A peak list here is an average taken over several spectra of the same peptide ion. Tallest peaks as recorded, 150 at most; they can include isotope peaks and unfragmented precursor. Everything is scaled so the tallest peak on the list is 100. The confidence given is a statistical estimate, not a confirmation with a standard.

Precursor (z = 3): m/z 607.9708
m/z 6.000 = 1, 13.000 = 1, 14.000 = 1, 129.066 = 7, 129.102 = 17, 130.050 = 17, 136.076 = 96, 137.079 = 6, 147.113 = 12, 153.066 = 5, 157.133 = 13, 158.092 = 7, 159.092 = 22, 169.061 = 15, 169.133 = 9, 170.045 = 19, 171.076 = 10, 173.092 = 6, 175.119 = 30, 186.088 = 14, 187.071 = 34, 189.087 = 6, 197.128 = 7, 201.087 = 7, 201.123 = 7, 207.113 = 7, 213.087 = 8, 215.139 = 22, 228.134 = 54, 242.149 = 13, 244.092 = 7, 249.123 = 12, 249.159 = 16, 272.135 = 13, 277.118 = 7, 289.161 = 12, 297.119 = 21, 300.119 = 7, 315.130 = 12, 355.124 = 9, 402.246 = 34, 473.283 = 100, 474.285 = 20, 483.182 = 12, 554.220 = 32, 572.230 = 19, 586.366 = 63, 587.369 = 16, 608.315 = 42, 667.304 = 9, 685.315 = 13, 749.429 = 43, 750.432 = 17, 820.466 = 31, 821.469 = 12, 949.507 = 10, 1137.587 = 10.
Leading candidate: EGGEQAISTEAYIALNR (very strong)
Mods: none | Elemental formula: C77H124N22O29 | Explained intensity: 74% | Bonds covered: 12 of 16 | From protein: 3-dehydroquinate dehydratase (aroD, P05194) | Protein positions: 86-102 | Taxon: Escherichia coli | Order taken from the database: E1-G2, E4-A6, S8-T9
Annotation: y(4) = 473.28, immonium Y = 136.08, y(5) = 586.37, internal LN = 228.13, y(6) = 749.43, y(3) = 402.25, b(2) = 187.07, b(6)-H2O = 554.22, y(7) = 820.47, y(1) = 175.12, internal GEQ-H2O = 297.12, y(4) isotope = 474.29, b(6) = 572.23, y(6) isotope = 750.43, y(5) isotope = 587.37, b(2)-H2O = 169.06, b(7) = 685.32, y(2)-NH3 = 272.14, y(2) = 289.16, y(7) isotope = 821.47, b(5)-H2O = 483.18, internal GEQ = 315.13, y(8) = 949.51, y(10) = 1137.59, internal ST-H2O = 171.08, b(4)-H2O = 355.12, b(7)-H2O = 667.30, b(3) = 244.09, internal IS = 201.12, internal EA = 201.09, y(1)-NH3 = 158.09, immonium Y isotope = 137.08, internal EA-CO = 173.09, internal ST = 189.09

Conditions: In terms of species, the sample is from Escherichia coli. Dissociation method: HCD.